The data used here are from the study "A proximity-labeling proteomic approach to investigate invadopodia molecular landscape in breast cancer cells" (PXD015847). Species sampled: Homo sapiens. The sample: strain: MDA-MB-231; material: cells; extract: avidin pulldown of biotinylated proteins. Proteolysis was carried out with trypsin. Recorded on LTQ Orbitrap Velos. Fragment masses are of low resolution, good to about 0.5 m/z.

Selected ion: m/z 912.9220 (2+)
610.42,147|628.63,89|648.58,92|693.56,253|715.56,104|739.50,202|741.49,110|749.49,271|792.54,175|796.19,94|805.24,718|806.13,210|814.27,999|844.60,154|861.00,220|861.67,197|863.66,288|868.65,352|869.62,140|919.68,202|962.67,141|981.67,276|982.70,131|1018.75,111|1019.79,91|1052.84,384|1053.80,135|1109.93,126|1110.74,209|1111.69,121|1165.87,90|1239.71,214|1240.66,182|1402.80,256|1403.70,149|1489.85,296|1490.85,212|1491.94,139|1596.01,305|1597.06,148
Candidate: VVHSYEELEE(+57.02)NYTR (prob. 0.50); VVHSYEELE(+57.02)ENYTR (prob. 0.05)
Neutral mass: 1823.829 Da
Annotation for the first candidate:
610.42,147 unassigned|628.63,89 unassigned|648.58,92 unassigned|693.56,253 unassigned|715.56,104 b(6)|739.50,202 y(5)|741.49,110 unassigned|749.49,271 unassigned|792.54,175 unassigned|796.19,94 unassigned|805.24,718 y(12)-H2O²⁺|806.13,210 unassigned|814.27,999 y(12)²⁺|844.60,154 b(7)|861.00,220 unassigned|861.67,197 unassigned|863.66,288 y(13)²⁺|868.65,352 y(6)|869.62,140 y(6)+i|919.68,202 unassigned|962.67,141 unassigned|981.67,276 y(7)|982.70,131 y(7)+i|1018.75,111 unassigned|1019.79,91 unassigned|1052.84,384 unassigned|1053.80,135 unassigned|1109.93,126 unassigned|1110.74,209 y(8)|1111.69,121 y(8)+i|1165.87,90 unassigned|1239.71,214 y(9)|1240.66,182 y(9)+i|1402.80,256 y(10)|1403.70,149 y(10)+i|1489.85,296 y(11)|1490.85,212 y(11)+i|1491.94,139 unassigned|1596.01,305 unassigned|1597.06,148 unassigned